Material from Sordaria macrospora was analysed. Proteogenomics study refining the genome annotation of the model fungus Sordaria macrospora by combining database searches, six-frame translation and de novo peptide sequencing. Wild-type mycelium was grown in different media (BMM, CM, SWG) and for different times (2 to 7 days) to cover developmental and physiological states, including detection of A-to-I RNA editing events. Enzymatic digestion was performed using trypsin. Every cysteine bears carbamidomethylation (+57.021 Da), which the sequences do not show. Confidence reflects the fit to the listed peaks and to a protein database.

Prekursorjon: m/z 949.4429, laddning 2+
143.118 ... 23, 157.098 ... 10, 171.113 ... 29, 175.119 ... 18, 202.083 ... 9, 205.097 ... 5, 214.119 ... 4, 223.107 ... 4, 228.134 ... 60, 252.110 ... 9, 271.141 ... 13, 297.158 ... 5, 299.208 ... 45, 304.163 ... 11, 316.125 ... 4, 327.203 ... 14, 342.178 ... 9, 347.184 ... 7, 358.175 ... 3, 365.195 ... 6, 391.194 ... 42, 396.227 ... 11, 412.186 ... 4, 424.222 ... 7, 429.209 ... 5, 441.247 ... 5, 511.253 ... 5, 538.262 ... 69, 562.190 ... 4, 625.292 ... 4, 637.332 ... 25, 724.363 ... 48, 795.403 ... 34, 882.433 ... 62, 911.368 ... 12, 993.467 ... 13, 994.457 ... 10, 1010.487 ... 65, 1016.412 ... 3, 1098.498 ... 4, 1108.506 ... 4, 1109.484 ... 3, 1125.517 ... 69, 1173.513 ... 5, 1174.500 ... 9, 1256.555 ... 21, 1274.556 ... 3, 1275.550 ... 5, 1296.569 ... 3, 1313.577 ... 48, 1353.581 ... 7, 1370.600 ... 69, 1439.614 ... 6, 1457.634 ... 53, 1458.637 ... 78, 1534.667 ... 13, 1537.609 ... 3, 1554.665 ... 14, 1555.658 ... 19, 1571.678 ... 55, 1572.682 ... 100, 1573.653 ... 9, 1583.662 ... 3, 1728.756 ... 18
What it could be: {"AVGVNSGGMDQSASVFSER": "99%"}
Precursor error: +4.0 ppm
Matched intensity: 84%
Bonds covered: 17 of 18
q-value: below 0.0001
Observed mass: 1896.871 Da
Order not shown by the fragments: A1-V2
Peak identities:
143.118 ... 23 <a2>, 157.098 ... 10 <int. VG>, 171.113 ... 29 <b2>, 175.119 ... 18 <y1>, 202.083 ... 9 <int. NS>, 205.097 ... 5 <?>, 214.119 ... 4 <int. VN>, 223.107 ... 4 <?>, 228.134 ... 60 <b3>, 252.110 ... 9 <?>, 271.141 ... 13 <int. GVN>, 297.158 ... 5 <?>, 299.208 ... 45 <a4>, 304.163 ... 11 <y2>, 316.125 ... 4 <int. NSGG>, 327.203 ... 14 <b4>, 342.178 ... 9 <?>, 347.184 ... 7 <?>, 358.175 ... 3 <int. GVNS>, 365.195 ... 6 <?>, 391.194 ... 42 <y3>, 396.227 ... 11 <?>, 412.186 ... 4 <?>, 424.222 ... 7 <b5-17>, 429.209 ... 5 <?>, 441.247 ... 5 <b5>, 511.253 ... 5 <b6-17>, 538.262 ... 69 <y4>, 562.190 ... 4 <?>, 625.292 ... 4 <b8-17>, 637.332 ... 25 <y5>, 724.363 ... 48 <y6>, 795.403 ... 34 <y7>, 882.433 ... 62 <y8>, 911.368 ... 12 <?>, 993.467 ... 13 <y9-17>, 994.457 ... 10 <?>, 1010.487 ... 65 <y9>, 1016.412 ... 3 <?>, 1098.498 ... 4 <?>, 1108.506 ... 4 <?>, 1109.484 ... 3 <?>, 1125.517 ... 69 <y10>, 1173.513 ... 5 <?>, 1174.500 ... 9 <?>, 1256.555 ... 21 <y11>, 1274.556 ... 3 <?>, 1275.550 ... 5 <?>, 1296.569 ... 3 <?>, 1313.577 ... 48 <y12>, 1353.581 ... 7 <y13-17>, 1370.600 ... 69 <y13>, 1439.614 ... 6 <y14-18>, 1457.634 ... 53 <y14>, 1458.637 ... 78 <y14+i>, 1534.667 ... 13 <?>, 1537.609 ... 3 <?>, 1554.665 ... 14 <?>, 1555.658 ... 19 <?>, 1571.678 ... 55 <y15>, 1572.682 ... 100 <y15+i>, 1573.653 ... 9 <?>, 1583.662 ... 3 <?>, 1728.756 ... 18 <?>